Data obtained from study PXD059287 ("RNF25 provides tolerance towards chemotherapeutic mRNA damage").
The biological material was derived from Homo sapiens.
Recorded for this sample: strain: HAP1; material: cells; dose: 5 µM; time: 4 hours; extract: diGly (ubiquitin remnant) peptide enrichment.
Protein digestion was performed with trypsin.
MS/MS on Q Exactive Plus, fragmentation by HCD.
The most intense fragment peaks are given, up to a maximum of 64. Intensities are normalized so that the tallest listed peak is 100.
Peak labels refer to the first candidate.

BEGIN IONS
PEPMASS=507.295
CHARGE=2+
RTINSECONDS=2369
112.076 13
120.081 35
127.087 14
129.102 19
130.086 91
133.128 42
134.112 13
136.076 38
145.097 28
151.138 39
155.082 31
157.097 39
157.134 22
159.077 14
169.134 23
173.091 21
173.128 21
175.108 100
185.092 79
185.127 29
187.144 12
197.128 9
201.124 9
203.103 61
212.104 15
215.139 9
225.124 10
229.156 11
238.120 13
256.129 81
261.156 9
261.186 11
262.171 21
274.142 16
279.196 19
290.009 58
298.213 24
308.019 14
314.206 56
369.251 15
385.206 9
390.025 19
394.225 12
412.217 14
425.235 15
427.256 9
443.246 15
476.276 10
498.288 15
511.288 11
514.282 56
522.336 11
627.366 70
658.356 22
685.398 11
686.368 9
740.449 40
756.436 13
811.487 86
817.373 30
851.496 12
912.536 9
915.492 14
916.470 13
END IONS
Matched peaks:
m/z 133.128: y1-H2O
m/z 134.112: y1-NH3
m/z 136.076: immonium Y
m/z 145.097: internal-TA-CO
m/z 151.138: y1
m/z 155.082: internal-TA-H2O
m/z 157.134: internal-AI-CO
m/z 173.091: internal-TA
m/z 175.108: a2
m/z 185.092: b2-H2O
m/z 185.127: internal-AI
m/z 203.103: b2
m/z 256.129: b3-H2O
m/z 274.142: b3
m/z 298.213: internal-AII
m/z 369.251: internal-AIIA
m/z 425.235: y3-H2O
m/z 427.256: internal-IIAE
m/z 443.246: y3
m/z 498.288: precursor-H2O^2+
m/z 514.282: y4
m/z 627.366: y5
m/z 740.449: y6
m/z 811.487: y7
m/z 912.536: y8
Call: TTAIIAEYK(+4.03) (prob. 0.99)
Molecular formula: C46H72[2H]4N10O15 | Calculated monoisotopic mass: 1012.5743 Da | Bonds covered: 7 of 8 | From protein: Rab GTPase-activating protein 1-like, isoform 10 (RABGAP1L, B7ZAP0) | Location: 104-112 | Taxon: Homo sapiens | Order not shown by the fragments: E7-Y8